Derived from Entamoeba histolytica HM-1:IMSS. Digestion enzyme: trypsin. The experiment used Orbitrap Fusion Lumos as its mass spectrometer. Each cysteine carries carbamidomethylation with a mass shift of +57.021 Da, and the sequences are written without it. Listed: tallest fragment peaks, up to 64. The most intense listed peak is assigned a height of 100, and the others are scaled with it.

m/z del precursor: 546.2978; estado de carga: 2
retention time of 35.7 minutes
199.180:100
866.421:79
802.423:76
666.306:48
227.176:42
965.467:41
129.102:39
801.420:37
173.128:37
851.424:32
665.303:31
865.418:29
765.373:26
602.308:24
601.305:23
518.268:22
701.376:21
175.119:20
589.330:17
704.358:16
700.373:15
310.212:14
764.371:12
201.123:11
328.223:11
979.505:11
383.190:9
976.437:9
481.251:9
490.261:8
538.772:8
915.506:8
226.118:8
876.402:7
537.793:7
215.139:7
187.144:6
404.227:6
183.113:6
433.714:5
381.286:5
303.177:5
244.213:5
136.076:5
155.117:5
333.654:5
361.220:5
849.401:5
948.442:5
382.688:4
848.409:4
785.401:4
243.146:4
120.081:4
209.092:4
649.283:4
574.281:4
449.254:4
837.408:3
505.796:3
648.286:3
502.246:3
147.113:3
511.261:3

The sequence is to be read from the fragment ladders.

Precursor at m/z 546.2978 and 2+, hence neutral mass 1090.581 Da.

y series, read from the C-terminus, starting from water plus a proton (19.018):
y1 175.119: +156.101 = R
y2 303.177: +128.058 = Q
y3 404.227: +101.050 = T
y4 518.268: +114.041 = N
y5 665.303: +147.035 = M(+15.99)
y6 764.371: +99.068 = V
y7 865.418: +101.047 = T
From the final y ion to the full peptide (MH+): 226.17 = a mass that would fit L/I + L/I

b ions, from the N-terminus, starting at a proton (1.007):
b2 227.176: +226.169 = a mass that would fit L/I + L/I
b3 328.223: +101.047 = T

Putting the steps together: <226.169>TVM(ox)NTQR. This is not a full sequence.

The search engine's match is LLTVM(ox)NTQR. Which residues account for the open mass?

LL accounts for the 226.169 gap (calc. 226.168).
The peptide's calculated mass is 1090.580 Da.

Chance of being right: 99%
Assignments: [(175.119, "y1"), (199.180, "a2"), (227.176, "b2"), (303.177, "y2"), (310.212, "b3-H2O"), (328.223, "b3"), (382.688, "y6 2+"), (404.227, "y3"), (518.268, "y4"), (601.305, "y5-CH4SO"), (665.303, "y5"), (700.373, "y6-CH4SO"), (764.371, "y6"), (801.420, "y7-CH4SO"), (865.418, "y7")]